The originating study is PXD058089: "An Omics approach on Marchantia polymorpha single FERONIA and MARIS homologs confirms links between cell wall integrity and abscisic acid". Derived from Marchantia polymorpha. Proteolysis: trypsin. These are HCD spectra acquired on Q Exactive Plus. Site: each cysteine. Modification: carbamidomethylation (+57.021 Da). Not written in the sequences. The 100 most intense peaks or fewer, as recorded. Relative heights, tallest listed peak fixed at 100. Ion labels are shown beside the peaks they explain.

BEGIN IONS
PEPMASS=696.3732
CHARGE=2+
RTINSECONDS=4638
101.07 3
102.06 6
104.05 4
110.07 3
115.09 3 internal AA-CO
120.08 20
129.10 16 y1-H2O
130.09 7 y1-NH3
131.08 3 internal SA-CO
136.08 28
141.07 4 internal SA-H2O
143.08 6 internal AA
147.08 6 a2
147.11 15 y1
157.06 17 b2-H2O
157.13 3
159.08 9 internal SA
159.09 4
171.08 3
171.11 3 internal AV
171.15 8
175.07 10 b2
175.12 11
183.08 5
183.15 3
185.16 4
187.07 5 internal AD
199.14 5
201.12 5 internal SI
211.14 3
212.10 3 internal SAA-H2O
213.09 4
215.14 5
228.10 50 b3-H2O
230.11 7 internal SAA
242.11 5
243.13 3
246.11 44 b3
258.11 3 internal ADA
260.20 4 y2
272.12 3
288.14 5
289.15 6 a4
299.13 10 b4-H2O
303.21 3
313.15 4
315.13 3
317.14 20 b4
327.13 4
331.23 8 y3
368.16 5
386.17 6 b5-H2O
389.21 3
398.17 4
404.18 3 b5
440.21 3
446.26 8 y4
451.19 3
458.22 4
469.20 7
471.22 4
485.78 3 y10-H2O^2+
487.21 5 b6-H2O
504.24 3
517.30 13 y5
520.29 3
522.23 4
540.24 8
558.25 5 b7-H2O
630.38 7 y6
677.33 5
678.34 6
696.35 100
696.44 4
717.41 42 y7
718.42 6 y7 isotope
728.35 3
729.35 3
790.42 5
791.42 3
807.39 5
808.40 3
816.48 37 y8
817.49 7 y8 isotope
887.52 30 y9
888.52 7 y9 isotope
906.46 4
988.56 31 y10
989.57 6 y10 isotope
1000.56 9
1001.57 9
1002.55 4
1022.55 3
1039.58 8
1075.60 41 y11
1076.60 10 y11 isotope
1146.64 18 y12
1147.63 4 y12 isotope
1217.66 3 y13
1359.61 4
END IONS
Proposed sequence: SSAASTAVSIADAIK
Confidence in the match: 0.99
Chemical formula: C58H102N16O23
Calculated mass: 1390.7304 Da
Matched intensity: 59%
Bonds covered: 13 of 14
Protein's organism: Marchantia polymorpha
Observed mass: 1390.732 Da